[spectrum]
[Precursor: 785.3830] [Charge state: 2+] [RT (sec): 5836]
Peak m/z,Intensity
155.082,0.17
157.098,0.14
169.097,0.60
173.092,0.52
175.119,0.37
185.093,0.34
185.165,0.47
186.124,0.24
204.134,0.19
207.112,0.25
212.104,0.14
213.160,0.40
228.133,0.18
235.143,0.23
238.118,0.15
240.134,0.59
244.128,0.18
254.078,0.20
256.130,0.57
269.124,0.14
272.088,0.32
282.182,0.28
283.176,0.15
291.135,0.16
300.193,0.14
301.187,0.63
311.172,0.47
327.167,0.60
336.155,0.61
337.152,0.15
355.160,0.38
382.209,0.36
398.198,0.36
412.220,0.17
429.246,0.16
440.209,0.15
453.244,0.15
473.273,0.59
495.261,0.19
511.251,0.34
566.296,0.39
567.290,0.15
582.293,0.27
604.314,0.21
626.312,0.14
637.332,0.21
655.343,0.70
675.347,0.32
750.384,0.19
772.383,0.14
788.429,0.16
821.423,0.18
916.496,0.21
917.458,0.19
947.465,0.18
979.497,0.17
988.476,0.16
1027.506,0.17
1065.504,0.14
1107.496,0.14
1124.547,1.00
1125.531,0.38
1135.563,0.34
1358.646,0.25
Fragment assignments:
| m/z | ion |
|---|---|
| 155.082 | b2-H2O |
| 173.092 | b2 |
| 186.124 | y2-H2O |
| 204.134 | y2 |
| 283.176 | y3-H2O |
| 301.187 | y3 |
| 336.155 | b3 |
| 337.152 | int PEQ-H2O |
| 355.160 | int PEQ |
| 412.220 | y4-NH3 |
| 429.246 | y4 |
| 582.293 | b5 |
| 637.332 | y6-H2O |
| 655.343 | y6 |
| 988.476 | y9 |
Assignment: TAYVFAFDPEQPGK
Assignment confidence: near certain, 99%
Modifications: none; Molecular formula: C74H104N16O22; Calculated monoisotopic mass: 1568.7511 Da; Cleavages seen: 7 of 13; From protein: Phenazine biosynthesis PhzC/PhzF protein (Rmet_0821, Q1LQ69); Residues whose order the peaks leave open: T1-A2, V4-F5, A6-D8, P9-E10, G13-K14

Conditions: The sample material stems from Cupriavidus metallidurans CH34. Experimental condition: medium: Tris-buffered mineral salt medium with sodium gluconate. The protein sample was treated with trypsin for digestion. The spectra come from Orbitrap Exploris 480, and fragmentation was by HCD.